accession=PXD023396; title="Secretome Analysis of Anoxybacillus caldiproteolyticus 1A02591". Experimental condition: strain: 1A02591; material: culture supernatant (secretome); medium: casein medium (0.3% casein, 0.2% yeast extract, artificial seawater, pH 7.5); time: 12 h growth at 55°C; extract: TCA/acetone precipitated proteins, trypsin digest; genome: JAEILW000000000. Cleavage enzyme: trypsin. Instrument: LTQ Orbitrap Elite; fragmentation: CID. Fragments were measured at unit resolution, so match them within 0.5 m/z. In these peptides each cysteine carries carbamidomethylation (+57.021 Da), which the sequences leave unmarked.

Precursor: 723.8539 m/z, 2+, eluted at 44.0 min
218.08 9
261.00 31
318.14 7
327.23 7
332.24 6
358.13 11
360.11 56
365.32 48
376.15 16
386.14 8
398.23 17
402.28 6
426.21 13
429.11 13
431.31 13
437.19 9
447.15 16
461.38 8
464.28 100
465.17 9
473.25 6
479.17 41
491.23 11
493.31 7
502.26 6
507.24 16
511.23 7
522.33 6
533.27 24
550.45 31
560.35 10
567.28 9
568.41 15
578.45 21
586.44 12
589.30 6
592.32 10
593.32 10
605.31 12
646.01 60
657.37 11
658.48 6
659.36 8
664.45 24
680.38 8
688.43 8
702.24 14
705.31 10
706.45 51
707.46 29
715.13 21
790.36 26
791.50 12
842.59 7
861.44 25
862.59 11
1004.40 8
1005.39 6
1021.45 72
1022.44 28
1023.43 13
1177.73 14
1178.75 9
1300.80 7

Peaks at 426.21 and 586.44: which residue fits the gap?
Difference 160.23, in line with cysteine (C) with carbamidomethylation (residue mass 160.03).

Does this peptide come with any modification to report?
The answer is no.

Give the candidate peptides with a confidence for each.
1. GVLGVCAANNDTQK (confidence 0.99)

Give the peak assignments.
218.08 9 ?
261.00 31 ?
318.14 7 ?
327.23 7 b4
332.24 6 ?
358.13 11 y3-H2O
360.11 56 ?
365.32 48 ?
376.15 16 y3
386.14 8 ?
398.23 17 a5
402.28 6 ?
426.21 13 b5
429.11 13 ?
431.31 13 y8 2+
437.19 9 ?
447.15 16 ?
461.38 8 ?
464.28 100 ?
465.17 9 ?
473.25 6 y4-H2O
479.17 41 ?
491.23 11 y4
493.31 7 ?
502.26 6 y9-H2O 2+
507.24 16 ?
511.23 7 y9 2+
522.33 6 ?
533.27 24 ?
550.45 31 ?
560.35 10 ?
567.28 9 ?
568.41 15 b6-H2O
578.45 21 ?
586.44 12 b6
589.30 6 y11 2+
592.32 10 ?
593.32 10 ?
605.31 12 y5
646.01 60 y12 2+
657.37 11 b7
658.48 6 b7 iso1
659.36 8 ?
664.45 24 ?
680.38 8 ?
688.43 8 ?
702.24 14 y6-NH3
705.31 10 ?
706.45 51 ?
707.46 29 ?
715.13 21 parent-H2O 2+
790.36 26 y7
791.50 12 y7 iso1
842.59 7 b9
861.44 25 y8
862.59 11 y8 iso1
1004.40 8 y9-NH3
1005.39 6 y9-NH3 iso1
1021.45 72 y9
1022.44 28 y9 iso1
1023.43 13 ?
1177.73 14 ?
1178.75 9 ?
1300.80 7 ?

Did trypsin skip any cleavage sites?
There are none.